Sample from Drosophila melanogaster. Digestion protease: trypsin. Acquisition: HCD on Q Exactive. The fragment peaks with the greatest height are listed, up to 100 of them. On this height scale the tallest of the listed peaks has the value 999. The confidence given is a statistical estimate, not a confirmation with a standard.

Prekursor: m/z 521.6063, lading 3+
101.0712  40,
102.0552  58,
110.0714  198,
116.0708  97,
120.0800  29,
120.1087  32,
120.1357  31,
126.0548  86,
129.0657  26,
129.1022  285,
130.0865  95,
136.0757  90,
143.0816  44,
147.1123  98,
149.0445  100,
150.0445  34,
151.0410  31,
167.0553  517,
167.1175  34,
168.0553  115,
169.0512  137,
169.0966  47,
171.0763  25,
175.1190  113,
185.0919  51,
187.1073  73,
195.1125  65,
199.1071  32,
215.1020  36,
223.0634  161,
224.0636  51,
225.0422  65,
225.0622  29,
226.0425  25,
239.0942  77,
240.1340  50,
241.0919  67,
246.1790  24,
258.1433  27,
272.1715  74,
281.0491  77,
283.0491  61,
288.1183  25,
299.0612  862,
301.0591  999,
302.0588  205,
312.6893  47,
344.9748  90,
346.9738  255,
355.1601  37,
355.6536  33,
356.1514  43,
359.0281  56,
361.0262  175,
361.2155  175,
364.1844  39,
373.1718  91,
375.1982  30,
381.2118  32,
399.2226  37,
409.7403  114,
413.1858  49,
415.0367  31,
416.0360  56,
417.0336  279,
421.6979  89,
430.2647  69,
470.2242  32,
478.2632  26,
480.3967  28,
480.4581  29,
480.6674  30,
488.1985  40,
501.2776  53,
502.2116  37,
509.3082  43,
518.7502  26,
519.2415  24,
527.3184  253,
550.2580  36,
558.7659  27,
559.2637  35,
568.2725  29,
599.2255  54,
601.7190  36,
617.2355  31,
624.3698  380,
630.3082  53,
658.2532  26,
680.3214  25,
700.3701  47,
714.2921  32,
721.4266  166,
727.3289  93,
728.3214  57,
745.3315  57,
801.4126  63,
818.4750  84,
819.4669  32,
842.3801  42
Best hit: KEDEKDPPPPPSVK (99%)
Modified residues: none; Chemical formula: C69H111N17O24; Monoisotopic mass: 1561.7988 Da; Precursor mass error: -1.1 ppm; Share of listed intensity explained: 29%; Backbone bonds with an ion: 11 of 13; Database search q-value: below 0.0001; Neutral mass: 1561.797 Da
Explained peaks: {"y6+": 624.3698, "y1-H2O+": 129.1022, "y5+": 527.3184, "y7++": 361.2155, "y7+": 721.4266, "y8++": 409.7403, "y1+": 147.1123, "y1-NH3+": 130.0865, "b6-H2O+": 727.3289, "b3+": 373.1718, "b7++": 421.6979, "y8+": 818.4750, "y4+": 430.2647, "imm E": 102.0552, "b6+": 745.3315, "b5+": 630.3082, "b2-H2O+": 240.1340, "b7-NH3++": 413.1858, "y6++": 312.6893, "y5-H2O+": 509.3082, "b7+": 842.3801, "int DEKD": 488.1985, "b3-H2O+": 355.1601, "b4+": 502.2116, "b10-NH3++ iso1": 559.2637, "b8++": 470.2242, "int PPSV": 381.2118, "b2+": 258.1433, "b10-NH3++": 558.7659, "int PPPSV": 478.2632, "b9++": 518.7502, "y2+": 246.1790}